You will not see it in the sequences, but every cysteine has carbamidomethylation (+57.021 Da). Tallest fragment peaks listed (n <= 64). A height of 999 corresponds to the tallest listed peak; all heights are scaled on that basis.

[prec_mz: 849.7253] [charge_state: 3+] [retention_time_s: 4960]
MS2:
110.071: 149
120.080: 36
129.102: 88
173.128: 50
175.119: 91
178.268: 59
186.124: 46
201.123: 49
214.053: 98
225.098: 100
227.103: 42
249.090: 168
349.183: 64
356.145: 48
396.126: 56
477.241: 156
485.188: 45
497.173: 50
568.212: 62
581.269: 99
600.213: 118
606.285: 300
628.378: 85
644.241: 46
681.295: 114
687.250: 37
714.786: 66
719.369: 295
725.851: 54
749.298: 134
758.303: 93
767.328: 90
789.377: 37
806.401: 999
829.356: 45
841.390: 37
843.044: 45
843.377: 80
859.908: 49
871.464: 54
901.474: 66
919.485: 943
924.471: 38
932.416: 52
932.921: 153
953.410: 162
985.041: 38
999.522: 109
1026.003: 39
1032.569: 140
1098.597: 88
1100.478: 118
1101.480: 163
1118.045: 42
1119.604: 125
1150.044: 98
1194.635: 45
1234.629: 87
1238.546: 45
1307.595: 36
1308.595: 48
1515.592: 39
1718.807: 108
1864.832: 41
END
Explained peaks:
m/z 120.080: immonium F
m/z 173.128: int. SI-CO
m/z 175.119: y1
m/z 186.124: int. GK
m/z 201.123: int. SI
m/z 227.103: int. PE
m/z 249.090: b2
m/z 349.183: y3
m/z 356.145: int. PEE
m/z 396.126: b3
m/z 477.241: y4
m/z 485.188: int. PEEE
m/z 497.173: b4
m/z 600.213: int. PEEED
m/z 606.285: y5
m/z 644.241: b5
m/z 687.250: int. PEEEDS
m/z 714.786: b12++
m/z 719.369: y6
m/z 749.298: b13-H2O++
m/z 758.303: b13++
m/z 789.377: y7-NH3
m/z 806.401: y7
m/z 829.356: b7
m/z 859.908: y15++
m/z 901.474: y8-H2O
m/z 919.485: y8
m/z 1026.003: y18++
m/z 1032.569: y9
m/z 1118.045: y20-CH4SO++
m/z 1119.604: y10
m/z 1150.044: y20++
m/z 1234.629: y11
m/z 1515.592: b13
m/z 1718.807: y15
Interpretation: TM[Oxidation]M[Oxidation]TFGKPEEEDSILSLEQSSR
P(correct): 99%
Precursor mass error: +1.0 ppm
Backbone bonds with an ion: 15 of 21
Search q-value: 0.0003
Precursor neutral mass: 2546.154 Da

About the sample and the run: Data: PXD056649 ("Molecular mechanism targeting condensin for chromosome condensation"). Biological source: Saccharomyces cerevisiae. Sample details: material: recombinant full-length Sgo1 with condensin holo-complex; treatment: BS3 crosslinking; extract: gel band, GluC then trypsin digest. Digestion protease: trypsin. Instrument used: Orbitrap Fusion Lumos.